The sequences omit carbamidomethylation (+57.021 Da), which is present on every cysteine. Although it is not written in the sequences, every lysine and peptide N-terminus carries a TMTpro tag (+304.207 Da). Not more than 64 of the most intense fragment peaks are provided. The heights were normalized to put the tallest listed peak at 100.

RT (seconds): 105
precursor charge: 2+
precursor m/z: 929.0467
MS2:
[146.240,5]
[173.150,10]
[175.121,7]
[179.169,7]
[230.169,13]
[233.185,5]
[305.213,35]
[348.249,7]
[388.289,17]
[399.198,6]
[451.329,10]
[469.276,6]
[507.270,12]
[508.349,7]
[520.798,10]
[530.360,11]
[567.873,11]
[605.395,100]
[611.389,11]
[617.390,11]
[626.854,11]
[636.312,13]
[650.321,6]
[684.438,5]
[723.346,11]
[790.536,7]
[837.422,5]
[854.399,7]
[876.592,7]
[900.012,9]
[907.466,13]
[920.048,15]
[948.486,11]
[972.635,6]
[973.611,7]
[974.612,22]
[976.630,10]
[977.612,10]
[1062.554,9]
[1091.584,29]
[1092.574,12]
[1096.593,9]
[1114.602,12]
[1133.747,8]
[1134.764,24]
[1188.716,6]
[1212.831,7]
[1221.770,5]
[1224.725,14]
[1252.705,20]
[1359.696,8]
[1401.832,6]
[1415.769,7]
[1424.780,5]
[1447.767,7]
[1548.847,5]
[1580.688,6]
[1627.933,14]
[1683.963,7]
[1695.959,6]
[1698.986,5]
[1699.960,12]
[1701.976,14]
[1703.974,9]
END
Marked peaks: 508.349 [y2+ +GK], 605.395 [y3+ +P], 1134.764 [y5+ +PK], 567.873 [y5++], 1221.770 [y6+ +S], 611.389 [y6++], 507.270 [b2+ +SD], 636.312 [b3+ +E], 723.346 [b4+ +S], 1252.705 [b6+ +PK], 626.854 [b6++], 920.048 [prec-H2O++], 617.390 [internal-SPK], 684.438 [internal-PKPG], 305.213 [whole tag]
Best hit: SDESPKPGK
Estimated probability: 0.90
Modified residues: only the fixed ones; Theoretical neutral mass: 1856.0825 Da; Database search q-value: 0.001; Observed mass: 1856.079 Da; Order not fixed by the main ion series: S1-D2, P5-K6, G8-K9

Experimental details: The specimen is from Homo sapiens. Sample conditions: run type: fraction series; material: spinal cord tissue; extract: high-pH reversed-phase peptide fraction; fraction: 86. Digest: trypsin. MS2 spectra: HCD, acquired on Orbitrap Astral.